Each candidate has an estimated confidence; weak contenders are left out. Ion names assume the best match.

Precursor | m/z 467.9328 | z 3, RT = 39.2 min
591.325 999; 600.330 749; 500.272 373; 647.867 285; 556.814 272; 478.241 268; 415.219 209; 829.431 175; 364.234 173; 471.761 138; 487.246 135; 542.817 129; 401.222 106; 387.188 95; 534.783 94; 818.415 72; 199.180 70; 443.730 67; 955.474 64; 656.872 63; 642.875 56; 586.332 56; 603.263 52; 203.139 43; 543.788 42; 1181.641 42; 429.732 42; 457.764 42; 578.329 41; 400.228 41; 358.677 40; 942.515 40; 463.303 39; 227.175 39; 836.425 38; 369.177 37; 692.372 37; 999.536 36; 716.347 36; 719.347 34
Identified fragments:
203.139 y2 +IA
227.175 b2 +IL
364.234 b3 +H
463.303 b4 +V
578.329 b5 +D
692.372 b6 +N
829.431 b7 +H
415.219 b7++
942.515 b8 +I
471.761 b8++
999.536 b9 +G
500.272 b9++
556.814 b10++ +I
600.330 b11++ +S
656.872 b12++ +I
1181.641 b11-H2O
591.325 b11-H2O++
647.867 b12-H2O++
199.180 a2
Putative IDs:
1. ILHVDNHIGISIA	0.99
Modifications: none
Molecular formula: C63H104N18O18
Theoretical neutral mass: 1400.7776 Da
Source protein: Proteasome subunit alpha type-1 (PSMA1, P25786)
Residues: 63-75
Protein's organism: Homo sapiens
Observed mass: 1400.777 Da
Specificity: one end was not made by the enzyme
Stretches of unproven order: none

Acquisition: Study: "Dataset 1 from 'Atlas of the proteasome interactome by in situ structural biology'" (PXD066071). The sample analysed here came from Homo sapiens. The sample: treatment: in situ SDA crosslinking with UV; fraction: SEC fraction 8. Protein cleavage by trypsin. The spectra were recorded on Orbitrap Eclipse.